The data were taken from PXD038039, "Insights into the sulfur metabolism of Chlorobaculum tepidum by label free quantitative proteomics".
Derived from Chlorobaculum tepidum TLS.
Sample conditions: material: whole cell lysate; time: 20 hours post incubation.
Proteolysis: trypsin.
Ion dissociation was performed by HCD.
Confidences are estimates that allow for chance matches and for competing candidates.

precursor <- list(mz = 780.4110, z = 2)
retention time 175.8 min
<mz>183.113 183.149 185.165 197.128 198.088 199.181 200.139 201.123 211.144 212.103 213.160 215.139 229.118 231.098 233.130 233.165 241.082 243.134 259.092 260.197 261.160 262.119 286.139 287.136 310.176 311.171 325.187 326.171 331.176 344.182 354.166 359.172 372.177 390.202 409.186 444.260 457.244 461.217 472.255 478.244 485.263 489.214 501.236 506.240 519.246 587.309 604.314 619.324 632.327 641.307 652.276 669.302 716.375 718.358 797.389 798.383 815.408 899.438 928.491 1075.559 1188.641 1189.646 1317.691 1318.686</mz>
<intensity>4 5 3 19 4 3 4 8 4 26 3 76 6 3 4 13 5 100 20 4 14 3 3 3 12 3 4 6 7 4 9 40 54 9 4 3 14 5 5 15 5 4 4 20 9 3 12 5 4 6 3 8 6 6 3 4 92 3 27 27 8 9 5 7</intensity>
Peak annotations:
LP-28 internal: 183.15
LP internal: 211.14
PN internal: 212.10
a2: 215.14
EE-28 internal: 231.10
IF-28 internal: 233.17
EE-18 internal: 241.08
b2: 243.13
EE internal: 259.09
IF internal: 261.16
NF internal: 262.12
y2: 310.18
LPN internal: 325.19
a3: 344.18
b3-18: 354.17
PNF internal: 359.17
b3: 372.18
EIF internal: 390.20
NFF internal: 409.19
y3: 457.24
FLPN internal: 472.26
b4: 485.26
PNFF internal: 506.24
EEIF internal: 519.25
y4: 604.31
b5: 632.33
PNFFY internal: 669.30
y5: 718.36
y6-17: 798.38
y6: 815.41
y7: 928.49
y8: 1075.56
y9: 1188.64
y9 isotope: 1189.65
y10: 1317.69
y10 isotope: 1318.69
Rank 1: LEEIFLPNFFYK
Reliability: 0.99
Mods: none; Chemical formula: C79H110N14O19; Calculated mass: 1558.8072 Da; Precursor mass error: +0.2 ppm; Intensity explained: 82%; Cleavages seen: 9 of 11; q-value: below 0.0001; From protein: DUF2971 domain-containing protein (CT1589, Q8KC37); Protein positions: 20-31; Organism: Chlorobaculum tepidum; Measured neutral mass: 1558.807 Da; Order not fixed by the main ion series: L1-E2, Y11-K12